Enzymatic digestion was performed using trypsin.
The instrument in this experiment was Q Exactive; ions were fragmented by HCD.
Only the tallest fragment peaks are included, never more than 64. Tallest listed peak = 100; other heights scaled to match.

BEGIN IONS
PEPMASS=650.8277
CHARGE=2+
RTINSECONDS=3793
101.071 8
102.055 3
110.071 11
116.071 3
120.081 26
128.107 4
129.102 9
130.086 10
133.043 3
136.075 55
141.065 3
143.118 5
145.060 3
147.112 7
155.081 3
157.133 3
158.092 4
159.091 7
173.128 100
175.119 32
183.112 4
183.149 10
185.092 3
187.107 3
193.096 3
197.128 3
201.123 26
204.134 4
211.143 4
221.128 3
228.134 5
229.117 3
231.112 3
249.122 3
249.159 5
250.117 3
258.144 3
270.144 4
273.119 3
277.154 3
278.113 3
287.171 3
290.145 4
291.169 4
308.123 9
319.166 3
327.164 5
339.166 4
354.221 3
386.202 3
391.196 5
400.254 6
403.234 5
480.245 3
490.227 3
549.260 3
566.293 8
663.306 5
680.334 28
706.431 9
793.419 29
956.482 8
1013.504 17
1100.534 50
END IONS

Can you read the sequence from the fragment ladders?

Charge 2+ and m/z 650.8277 put the neutral mass of the precursor at 1299.641 Da.

For the y series, read from the C-terminus and start from water plus a proton (19.018):
y1 175.119: +156.101 = R
y2 290.145: +115.026 = D
y3 403.234: +113.089 = L/I
y4 566.293: +163.059 = Y
y5 680.334: +114.041 = N
y6 793.419: +113.085 = L/I
y7 956.482: +163.063 = Y
y8 1013.504: +57.022 = G
y9 1100.534: +87.030 = S
What is left from the last y ion to MH+: 200.11 = perhaps L/I + S, or T + V (order unknown)

Together the steps give {200.11}SGYLNYLDR, with each open stretch written as its mass. Read L as L or I.

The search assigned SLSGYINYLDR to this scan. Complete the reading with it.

- SL: calculated 200.116, observed 200.11
Whole peptide: calculated 1299.646 Da, measured 1299.641.

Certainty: 99%
Labelled peaks:
imm(Y)	136.075
internal SG	145.060
y1-NH3	158.092
a2	173.128
y1	175.119
b2-H2O	183.112
b2	201.123
internal IN	228.134
internal LD	229.117
internal YI-CO	249.159
internal NY-CO	250.117
internal LSG	258.144
b3-H2O	270.144
y2-NH3	273.119
internal YI	277.154
internal NY	278.113
y2	290.145
internal SGY	308.123
b4-H2O	327.164
y3-NH3	386.202
internal YIN	391.196
y3	403.234
b5-H2O	490.227
y4-NH3	549.260
y4	566.293
y5-NH3	663.306
y5	680.334
y6	793.419
y7	956.482
y8	1013.504
y9	1100.534